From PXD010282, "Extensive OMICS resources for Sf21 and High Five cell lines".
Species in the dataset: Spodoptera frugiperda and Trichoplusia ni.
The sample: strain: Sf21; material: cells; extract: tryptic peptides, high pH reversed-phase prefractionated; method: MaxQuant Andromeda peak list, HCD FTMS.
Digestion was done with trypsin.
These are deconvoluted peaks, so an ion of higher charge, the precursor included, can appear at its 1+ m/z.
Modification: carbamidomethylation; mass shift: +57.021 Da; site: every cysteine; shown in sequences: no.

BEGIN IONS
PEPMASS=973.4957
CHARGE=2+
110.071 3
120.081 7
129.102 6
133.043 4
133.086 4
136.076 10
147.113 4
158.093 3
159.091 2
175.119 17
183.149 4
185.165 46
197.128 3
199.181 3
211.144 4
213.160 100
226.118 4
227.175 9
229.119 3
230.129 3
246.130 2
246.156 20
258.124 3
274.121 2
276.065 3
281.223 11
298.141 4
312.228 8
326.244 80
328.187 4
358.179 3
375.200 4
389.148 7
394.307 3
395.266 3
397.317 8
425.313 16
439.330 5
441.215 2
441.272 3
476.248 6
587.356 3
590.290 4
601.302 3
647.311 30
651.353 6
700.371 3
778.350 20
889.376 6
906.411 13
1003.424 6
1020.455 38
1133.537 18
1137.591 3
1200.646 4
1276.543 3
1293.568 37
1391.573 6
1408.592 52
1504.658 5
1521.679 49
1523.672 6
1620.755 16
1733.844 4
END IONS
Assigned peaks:
* 133.04 = imm(C(cam))
* 158.09 = y1-NH3
* 175.12 = y1
* 185.17 = a2
* 199.18 = internal LL-CO
* 213.16 = b2
* 227.18 = internal LL
* 229.12 = internal LD
* 246.16 = y2
* 274.12 = internal CL
* 276.07 = internal DC
* 326.24 = b3
* 328.19 = internal VLD
* 375.20 = y3
* 389.15 = internal LDC
* 397.32 = a4
* 425.31 = b4
* 439.33 = internal LLVL
* 441.27 = internal LVLD
* 476.25 = y4
* 590.29 = y5
* 647.31 = y6
* 778.35 = y7
* 889.38 = y8-NH3
* 906.41 = y8
* 1003.42 = y9-NH3
* 1020.46 = y9
* 1133.54 = y10
* 1276.54 = y11-NH3
* 1293.57 = y11
* 1391.57 = y12-NH3
* 1408.59 = y12
* 1504.66 = y13-NH3
* 1521.68 = y13
* 1620.76 = y14
* 1733.84 = y15
Proposed sequence: VLLVLDCLNQMGNTEAR (confident)
Modifications: only the fixed ones | Calculated monoisotopic mass: 1944.9761 Da | Error: +0.4 ppm | Explained intensity: 85% | Cleavages seen: 15 of 16 | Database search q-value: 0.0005 | Precursor neutral mass: 1944.977 Da | Specificity: one end was not made by the enzyme | Order not fixed by the main ion series: V1-L2